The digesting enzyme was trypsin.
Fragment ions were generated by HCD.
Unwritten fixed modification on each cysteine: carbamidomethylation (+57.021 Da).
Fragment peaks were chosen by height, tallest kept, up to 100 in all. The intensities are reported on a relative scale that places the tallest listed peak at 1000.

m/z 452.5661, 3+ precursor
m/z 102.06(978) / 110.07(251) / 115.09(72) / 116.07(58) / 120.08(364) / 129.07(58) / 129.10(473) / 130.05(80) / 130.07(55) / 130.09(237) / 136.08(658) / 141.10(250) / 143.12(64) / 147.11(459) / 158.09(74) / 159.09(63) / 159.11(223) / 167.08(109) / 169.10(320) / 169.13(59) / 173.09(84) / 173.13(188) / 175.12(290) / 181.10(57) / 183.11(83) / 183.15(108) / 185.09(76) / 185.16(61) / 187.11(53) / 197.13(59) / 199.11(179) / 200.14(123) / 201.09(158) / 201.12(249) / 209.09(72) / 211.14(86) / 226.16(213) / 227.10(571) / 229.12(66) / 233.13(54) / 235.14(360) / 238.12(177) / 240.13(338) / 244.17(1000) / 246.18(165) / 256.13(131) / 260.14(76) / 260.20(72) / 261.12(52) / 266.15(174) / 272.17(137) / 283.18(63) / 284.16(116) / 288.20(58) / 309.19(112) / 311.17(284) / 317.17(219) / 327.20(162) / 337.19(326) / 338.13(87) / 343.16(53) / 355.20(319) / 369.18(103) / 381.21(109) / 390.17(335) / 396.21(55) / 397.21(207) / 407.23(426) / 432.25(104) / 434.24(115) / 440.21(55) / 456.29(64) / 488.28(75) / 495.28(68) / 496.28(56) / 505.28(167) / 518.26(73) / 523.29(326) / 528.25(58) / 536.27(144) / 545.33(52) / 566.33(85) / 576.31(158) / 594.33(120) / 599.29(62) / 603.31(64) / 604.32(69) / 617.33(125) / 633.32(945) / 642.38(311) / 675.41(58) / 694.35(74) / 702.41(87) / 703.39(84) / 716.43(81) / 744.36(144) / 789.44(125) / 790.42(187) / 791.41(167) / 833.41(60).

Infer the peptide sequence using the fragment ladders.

Charge 3+ and m/z 452.5661 put the neutral mass of the precursor at 1354.676 Da.

From the C-terminus, the y series, with water plus one proton (19.018) as its origin:
y1 147.11: +128.09 = K
y2 244.17: +97.06 = P
y3 407.23: +163.06 = Y
y4 536.27: +129.04 = E
y5 633.32: +97.05 = P
y7 833.41: +200.09 = maybe A + E; order not shown
End of the y ladder to MH+: 522.27 = a gap, not read here

b series, read from the N-terminus, beginning at a proton (1.007):
b2 169.10: +168.09 = maybe A + P; order not shown
b3 256.13: +87.03 = S
b4 355.20: +99.07 = V
b6 523.29: +168.09 = maybe A + P; order not shown
b7 594.33: +71.04 = A

Given the precursor mass, the b ion at 594.33 and the y ion at 633.32 break bonds that are 129.04 apart: E

What the steps support is {168.09}SV{168.09}AEPEYPK; they leave the rest open.

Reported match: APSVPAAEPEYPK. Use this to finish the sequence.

168.09 = AP (calculated 168.090)
168.09 = PA (calculated 168.090)
Its calculated mass is 1354.677 Da, and the precursor gives 1354.676.

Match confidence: 99%
Annotated peaks:
| m/z | ion |
|---|---|
| 147.11 | y(1) |
| 244.17 | y(2) |
| 407.23 | y(3) |
| 536.27 | y(4) |
| 633.32 | y(5) |
| 317.17 | y(5)^2 |
| 833.41 | y(7) |
| 169.10 | b(2) |
| 256.13 | b(3) |
| 355.20 | b(4) |
| 523.29 | b(6) |
| 594.33 | b(7) |
| 129.10 | y(1)-18 |
| 130.09 | y(1)-17 |
| 226.16 | y(2)-18 |
| 518.26 | y(4)-18 |
| 744.36 | y(6)-18 |
| 238.12 | b(3)-18 |
| 337.19 | b(4)-18 |
| 434.24 | b(5)-18 |
| 505.28 | b(6)-18 |
| 576.31 | b(7)-18 |
| 141.10 | a(2) |
| 327.20 | a(4) |
| 566.33 | a(7) |
| 240.13 | int. PAA |
| 266.15 | int. PSV-18 |
| 284.16 | int. PSV |
| 369.18 | int. PAAE |
| 381.21 | int. PSVP |
| 390.17 | int. PEY |
| 102.06 | imm E |
| 136.08 | imm Y |